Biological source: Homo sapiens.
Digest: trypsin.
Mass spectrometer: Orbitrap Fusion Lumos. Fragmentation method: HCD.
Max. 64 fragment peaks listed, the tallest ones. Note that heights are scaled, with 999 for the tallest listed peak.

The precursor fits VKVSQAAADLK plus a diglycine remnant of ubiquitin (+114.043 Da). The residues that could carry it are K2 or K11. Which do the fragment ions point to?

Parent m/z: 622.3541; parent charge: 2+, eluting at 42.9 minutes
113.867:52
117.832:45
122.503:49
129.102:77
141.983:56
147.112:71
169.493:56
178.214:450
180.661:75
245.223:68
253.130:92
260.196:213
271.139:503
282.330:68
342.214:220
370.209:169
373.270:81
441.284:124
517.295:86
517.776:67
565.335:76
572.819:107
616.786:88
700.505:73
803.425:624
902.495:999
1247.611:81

Judged by b(2) at 342.214, y(8) at 803.425 and y(9) at 902.495, the fit is to K2 and not to K11. The modified site is K2, giving VK(+114.04)VSQAAADLK.

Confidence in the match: very strong
Explained peaks: 147.112: y(1); 260.196: y(2); 517.295: y(5); 803.425: y(8); 902.495: y(9); 572.819: y(10) 2+; 342.214: b(2); 441.284: b(3); 129.102: y(1)-H2O; 271.139: internal QAA